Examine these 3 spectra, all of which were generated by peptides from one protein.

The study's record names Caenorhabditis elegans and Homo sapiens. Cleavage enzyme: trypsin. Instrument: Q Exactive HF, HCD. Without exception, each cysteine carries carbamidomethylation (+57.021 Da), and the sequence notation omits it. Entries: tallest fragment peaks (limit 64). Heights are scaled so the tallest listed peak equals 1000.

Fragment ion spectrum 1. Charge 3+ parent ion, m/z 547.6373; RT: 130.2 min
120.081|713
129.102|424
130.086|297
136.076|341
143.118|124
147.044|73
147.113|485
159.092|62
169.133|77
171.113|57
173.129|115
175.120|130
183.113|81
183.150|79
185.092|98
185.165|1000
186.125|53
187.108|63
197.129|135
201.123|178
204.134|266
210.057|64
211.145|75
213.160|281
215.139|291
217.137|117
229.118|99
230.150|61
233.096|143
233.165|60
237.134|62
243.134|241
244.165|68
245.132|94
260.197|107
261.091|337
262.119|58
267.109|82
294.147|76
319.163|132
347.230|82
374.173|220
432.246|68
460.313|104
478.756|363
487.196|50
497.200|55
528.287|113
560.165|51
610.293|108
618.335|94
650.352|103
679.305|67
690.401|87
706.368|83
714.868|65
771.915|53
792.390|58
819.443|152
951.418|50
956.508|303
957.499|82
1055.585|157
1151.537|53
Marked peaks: 147.113 (y1) | 260.197 (y2) | 347.230 (y3) | 460.313 (y4) | 690.401 (y6) | 819.443 (y7) | 956.508 (y8) | 478.756 (y8++) | 1055.585 (y9) | 528.287 (y9++) | 650.352 (y11++) | 714.868 (y12++) | 213.160 (b2) | 129.102 (y1-H2O) | 130.086 (y1-NH3) | 706.368 (y12-NH3++) | 185.165 (a2) | 374.173 (internal LEM) | 497.200 (internal HETE)
Plausible peptides:
- VLEMIVHETELSIK, probability 0.99

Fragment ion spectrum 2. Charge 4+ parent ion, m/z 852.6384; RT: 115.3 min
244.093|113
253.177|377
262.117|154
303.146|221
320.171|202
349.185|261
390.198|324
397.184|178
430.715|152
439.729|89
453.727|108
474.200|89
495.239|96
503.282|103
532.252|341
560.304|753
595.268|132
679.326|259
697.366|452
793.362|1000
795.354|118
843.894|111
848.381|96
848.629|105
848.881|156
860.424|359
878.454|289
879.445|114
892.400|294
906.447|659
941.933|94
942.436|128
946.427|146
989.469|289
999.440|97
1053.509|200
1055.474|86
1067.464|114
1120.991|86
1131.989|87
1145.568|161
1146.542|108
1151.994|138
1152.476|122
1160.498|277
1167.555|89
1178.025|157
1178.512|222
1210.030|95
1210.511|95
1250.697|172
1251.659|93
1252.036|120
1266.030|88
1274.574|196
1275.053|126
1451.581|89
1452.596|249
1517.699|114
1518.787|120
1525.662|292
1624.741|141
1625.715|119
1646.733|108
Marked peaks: 390.198 (y4) | 503.282 (y5) | 560.304 (y6) | 697.366 (y7) | 349.185 (y7++) | 860.424 (y8) | 430.715 (y8++) | 989.469 (y9) | 495.239 (y9++) | 1145.568 (y11) | 1517.699 (y14) | 1646.733 (y15) | 892.400 (y16++) | 595.268 (y16+++) | 941.933 (y17++) | 999.440 (y18++) | 1120.991 (y20++) | 1178.025 (y21++) | 320.171 (b2) | 532.252 (b4) | 679.326 (b5) | 793.362 (b6) | 397.184 (b6++) | 906.447 (b7) | 453.727 (b7++) | 1053.509 (b8) | 1167.555 (b9) | 1525.662 (b12) | 1624.741 (b13) | 1067.464 (b17++) | 1131.989 (b18++) | 1160.498 (b19++) | 1210.030 (b20++) | 303.146 (b2-NH3) | 1151.994 (b19-NH3++) | 1266.030 (b21-NH3++) | 878.454 (a7) | 848.381 (parent-NH3++++) | 244.093 (internal NE) | 262.117 (internal FN) | 474.200 (internal PDFN) | 848.629 (parent-NH3++++ isotope) | 848.881 (parent-NH3++++ 2nd isotope) | 942.436 (y17++ isotope)
Plausible peptides:
- YRPDFNIFNNEDVHENEEGVEYHGIGGEK, probability 0.99

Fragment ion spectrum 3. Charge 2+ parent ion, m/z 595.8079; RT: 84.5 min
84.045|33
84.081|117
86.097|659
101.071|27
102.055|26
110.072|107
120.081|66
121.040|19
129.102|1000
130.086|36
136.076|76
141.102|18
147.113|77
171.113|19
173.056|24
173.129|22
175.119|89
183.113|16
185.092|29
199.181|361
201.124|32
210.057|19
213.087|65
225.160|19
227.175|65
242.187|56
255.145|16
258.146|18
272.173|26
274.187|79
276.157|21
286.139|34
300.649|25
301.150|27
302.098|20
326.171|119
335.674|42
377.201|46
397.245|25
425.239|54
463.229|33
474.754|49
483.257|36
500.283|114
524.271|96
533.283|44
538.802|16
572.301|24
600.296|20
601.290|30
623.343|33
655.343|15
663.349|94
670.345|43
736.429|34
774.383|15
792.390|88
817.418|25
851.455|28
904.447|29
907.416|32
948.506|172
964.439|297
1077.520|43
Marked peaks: 175.119 (y1) | 274.187 (y2) | 500.283 (y4) | 663.349 (y5) | 792.390 (y6) | 907.416 (y7) | 964.439 (y8) | 1077.520 (y9) | 227.175 (b2) | 483.257 (y4-NH3) | 774.383 (y6-H2O) | 199.181 (a2) | 171.113 (internal LG) | 173.056 (internal GD) | 286.139 (internal LGD) | 302.098 (internal GDE) | 326.171 (internal PEV) | 84.045 (imm(E-H2O)) | 86.097 (imm(L/I)) | 102.055 (imm(E)) | 136.076 (imm(Y))
Plausible peptides:
- LLGDEYPEVR, probability 0.99

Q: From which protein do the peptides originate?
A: Importin N-terminal domain-containing protein (imb-3, Q9N5V3, Caenorhabditis elegans).

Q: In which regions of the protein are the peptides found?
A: VLEMIVHETELSIK (88-101), YRPDFNIFNNEDVHENEEGVEYHGIGGEK (628-656), LLGDEYPEVR (902-911).

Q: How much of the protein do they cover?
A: 53 of its 1092 residues (5%).